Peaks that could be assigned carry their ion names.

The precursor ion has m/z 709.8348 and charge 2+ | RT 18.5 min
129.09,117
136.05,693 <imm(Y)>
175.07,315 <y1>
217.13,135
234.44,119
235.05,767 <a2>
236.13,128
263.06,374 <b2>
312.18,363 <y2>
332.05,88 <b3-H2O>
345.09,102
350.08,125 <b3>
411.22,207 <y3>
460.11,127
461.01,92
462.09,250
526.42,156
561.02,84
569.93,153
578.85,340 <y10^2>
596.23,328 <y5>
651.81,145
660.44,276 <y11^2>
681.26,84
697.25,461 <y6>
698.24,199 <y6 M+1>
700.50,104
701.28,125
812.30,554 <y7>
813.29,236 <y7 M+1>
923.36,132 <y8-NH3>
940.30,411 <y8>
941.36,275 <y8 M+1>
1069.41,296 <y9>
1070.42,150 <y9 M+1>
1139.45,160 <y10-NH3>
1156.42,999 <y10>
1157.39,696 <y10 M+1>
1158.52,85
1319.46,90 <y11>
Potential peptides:
- VYSEQDTGQVHR (confident)
PTMs: none | Formula: C59H91N19O22 | Mass error: -2.5 ppm | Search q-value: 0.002

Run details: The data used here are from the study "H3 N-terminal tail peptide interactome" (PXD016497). The sample under study is from Xenopus laevis. Sample conditions: material: egg extract; extract: biotinylated H3.3 N-terminal tail peptide pull-down, streptavidin beads. The protease used was trypsin. Spectra were recorded on Orbitrap Fusion using HCD fragmentation. Expect fragment mass errors of up to 0.5 m/z.